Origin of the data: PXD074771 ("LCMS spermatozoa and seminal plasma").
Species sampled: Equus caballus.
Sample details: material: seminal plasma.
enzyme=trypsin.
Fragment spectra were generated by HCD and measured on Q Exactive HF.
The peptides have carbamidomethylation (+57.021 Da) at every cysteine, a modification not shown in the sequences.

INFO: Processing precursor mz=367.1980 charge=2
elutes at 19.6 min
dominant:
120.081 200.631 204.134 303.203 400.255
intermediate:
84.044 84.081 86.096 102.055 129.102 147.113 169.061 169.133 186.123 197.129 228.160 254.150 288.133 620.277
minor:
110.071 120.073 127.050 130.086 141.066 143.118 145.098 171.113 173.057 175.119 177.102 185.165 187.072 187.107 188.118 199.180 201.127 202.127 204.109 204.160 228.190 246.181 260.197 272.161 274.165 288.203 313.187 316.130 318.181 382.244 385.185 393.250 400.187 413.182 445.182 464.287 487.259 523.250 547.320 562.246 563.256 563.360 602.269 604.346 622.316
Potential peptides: {"EGFPVGK": "high, 99%"}
Modified residues: none
Chemical formula: C34H52N8O10
Mass error: +1.1 ppm
Intensity explained: 77%
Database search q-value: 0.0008
Neutral mass: 732.381 Da
Stretches of unproven order: none
Fragment annotation:
ion	m/z
immonium E-H2O	84.04
immonium K-NH3	84.08
a_1	102.06
immonium F	120.08
y_1-H2O	129.10
y_1-NH3	130.09
y_1	147.11
b_2-H2O	169.06
internal-PV-CO	169.13
y_2-H2O	186.12
b_2	187.07
y_2-NH3	187.11
internal-PV	197.13
y_4++	200.63
y_2	204.13
internal-PVG	254.15
y_5++	274.17
y_3	303.20
b_3-H2O	316.13
y_4-H2O	382.24
y_4	400.26
b_4-H2O	413.18
y_5	547.32
y_6	604.35